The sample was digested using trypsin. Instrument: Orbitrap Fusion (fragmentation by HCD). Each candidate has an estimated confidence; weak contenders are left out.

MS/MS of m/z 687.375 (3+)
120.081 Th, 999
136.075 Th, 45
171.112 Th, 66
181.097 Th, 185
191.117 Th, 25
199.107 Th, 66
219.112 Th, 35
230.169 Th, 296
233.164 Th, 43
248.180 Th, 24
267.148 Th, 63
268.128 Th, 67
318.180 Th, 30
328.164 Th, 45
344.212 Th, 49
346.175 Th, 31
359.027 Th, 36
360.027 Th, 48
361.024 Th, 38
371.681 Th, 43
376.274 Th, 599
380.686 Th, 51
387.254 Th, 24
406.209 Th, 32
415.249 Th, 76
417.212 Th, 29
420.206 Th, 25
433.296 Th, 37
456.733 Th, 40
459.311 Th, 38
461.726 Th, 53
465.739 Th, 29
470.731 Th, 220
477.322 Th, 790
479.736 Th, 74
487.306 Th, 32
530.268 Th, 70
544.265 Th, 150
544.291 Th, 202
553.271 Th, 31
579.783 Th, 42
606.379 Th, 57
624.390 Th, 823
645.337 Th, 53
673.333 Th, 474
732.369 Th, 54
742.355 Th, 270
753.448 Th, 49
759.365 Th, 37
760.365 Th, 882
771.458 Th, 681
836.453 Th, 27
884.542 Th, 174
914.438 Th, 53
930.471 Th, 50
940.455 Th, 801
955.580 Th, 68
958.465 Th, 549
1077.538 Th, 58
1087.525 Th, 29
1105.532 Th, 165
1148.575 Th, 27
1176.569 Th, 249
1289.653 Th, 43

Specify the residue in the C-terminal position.
Lysine, i.e. K.

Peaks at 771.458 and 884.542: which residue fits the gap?
Gap: 113.084 | Match: leucine or isoleucine (L/I) | Residue mass: 113.084

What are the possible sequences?
(+229.16)-NAEESPTFALFFTK(+229.16)
Match probability: 99%

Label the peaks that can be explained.
376.274 -> y1; 477.322 -> y2; 624.390 -> y3; 771.458 -> y4; 884.542 -> y5; 955.580 -> y6; 344.212 -> b1; 415.249 -> b2; 544.291 -> b3; 673.333 -> b4; 760.365 -> b5; 958.465 -> b7; 1105.532 -> b8; 1176.569 -> b9; 1289.653 -> b10; 459.311 -> y2-H2O; 606.379 -> y3-H2O; 753.448 -> y4-H2O; 742.355 -> b5-H2O; 940.455 -> b7-H2O; 1087.525 -> b8-H2O; 387.254 -> a2; 645.337 -> a4; 732.369 -> a5; 930.471 -> a7; 1077.538 -> a8; 1148.575 -> a9; 171.112 -> internal-PT-CO; 181.097 -> internal-PT-H2O; 191.117 -> internal-FA-CO; 199.107 -> internal-PT; 219.112 -> internal-FA; 328.164 -> internal-PTF-H2O; 346.175 -> internal-PTF; 417.212 -> internal-PTFA; 120.081 -> imm F; 230.169 -> tag ion

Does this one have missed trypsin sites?
It has none.